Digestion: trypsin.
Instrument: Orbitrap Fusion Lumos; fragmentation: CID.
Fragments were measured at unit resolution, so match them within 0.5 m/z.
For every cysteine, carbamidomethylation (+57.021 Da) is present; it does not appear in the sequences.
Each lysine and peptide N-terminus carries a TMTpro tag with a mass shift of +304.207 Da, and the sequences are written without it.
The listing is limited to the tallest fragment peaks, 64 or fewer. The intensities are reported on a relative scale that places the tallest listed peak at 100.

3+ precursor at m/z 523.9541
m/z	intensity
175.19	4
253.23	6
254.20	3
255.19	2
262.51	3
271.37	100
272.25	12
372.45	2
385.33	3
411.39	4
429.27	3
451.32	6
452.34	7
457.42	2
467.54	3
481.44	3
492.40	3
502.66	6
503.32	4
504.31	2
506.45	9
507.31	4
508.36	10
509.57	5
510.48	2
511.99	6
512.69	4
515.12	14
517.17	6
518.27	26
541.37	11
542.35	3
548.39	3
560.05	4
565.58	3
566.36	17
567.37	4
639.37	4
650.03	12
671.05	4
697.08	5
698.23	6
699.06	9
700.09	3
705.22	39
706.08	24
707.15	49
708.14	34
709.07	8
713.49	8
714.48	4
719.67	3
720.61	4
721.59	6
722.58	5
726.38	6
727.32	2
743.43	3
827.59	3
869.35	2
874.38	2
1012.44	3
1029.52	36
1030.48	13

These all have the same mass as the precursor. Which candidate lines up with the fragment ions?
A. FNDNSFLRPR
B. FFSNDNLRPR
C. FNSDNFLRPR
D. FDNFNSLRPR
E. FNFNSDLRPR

Answer: E
b and y ions matched in the spectrum: 11 for A, 10 for B, 11 for C, 11 for D and 16 for E.

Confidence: 0.99
Marked peaks: y(1) 175.19 | y(4)++ 271.37 | y(2) 272.25 | y(7)++ 429.27 | b(1) 452.34 | b(6)-H2O++ 506.45 | b(6)++ 515.12 | p-H2O+++ 518.27 | y(4) 541.37 | y(4) isotope 542.35 | b(2)-H2O 548.39 | b(2) 566.36 | b(2) isotope 567.37 | b(8)++ 650.03 | b(3) 713.49 | b(3) isotope 714.48 | y(6) 743.43 | b(4) 827.59 | b(6) 1029.52 | b(6) isotope 1030.48